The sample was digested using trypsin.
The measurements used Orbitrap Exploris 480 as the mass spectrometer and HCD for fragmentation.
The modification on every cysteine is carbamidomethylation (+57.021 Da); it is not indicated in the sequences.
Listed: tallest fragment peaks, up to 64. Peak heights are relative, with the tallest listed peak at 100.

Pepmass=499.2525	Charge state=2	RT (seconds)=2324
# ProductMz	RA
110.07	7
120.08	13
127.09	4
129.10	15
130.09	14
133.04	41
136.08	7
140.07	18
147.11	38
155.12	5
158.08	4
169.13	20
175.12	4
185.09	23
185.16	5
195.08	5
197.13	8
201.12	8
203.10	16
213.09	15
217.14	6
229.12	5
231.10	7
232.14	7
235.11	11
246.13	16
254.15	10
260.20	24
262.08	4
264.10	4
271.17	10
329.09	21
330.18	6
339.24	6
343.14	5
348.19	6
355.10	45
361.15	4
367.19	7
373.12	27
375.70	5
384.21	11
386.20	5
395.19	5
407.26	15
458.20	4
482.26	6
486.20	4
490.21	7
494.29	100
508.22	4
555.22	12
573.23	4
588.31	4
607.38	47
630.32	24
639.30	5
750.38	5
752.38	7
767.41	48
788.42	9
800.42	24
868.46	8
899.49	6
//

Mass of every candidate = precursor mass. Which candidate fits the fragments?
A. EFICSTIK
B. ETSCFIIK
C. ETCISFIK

Pick C, ETCISFIK.

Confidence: 99%
Peak labels: 120.08 imm(F), 129.10 y1-H2O, 130.09 y1-NH3, 133.04 imm(C(cam)), 147.11 y1, 201.12 int(IS), 203.10 a2, 213.09 b2-H2O, 231.10 b2, 235.11 int(SF), 260.20 y2, 262.08 int(TC), 330.18 int(ISF-H2O), 343.14 int(CIS-H2O), 348.19 int(ISF), 361.15 int(CIS), 373.12 b3-H2O, 375.70 y6-NH3^2+, 384.21 y6^2+, 407.26 y3, 486.20 b4-H2O, 494.29 y4, 508.22 int(CISF), 573.23 b5-H2O, 607.38 y5, 750.38 y6-NH3, 767.41 y6, 868.46 y7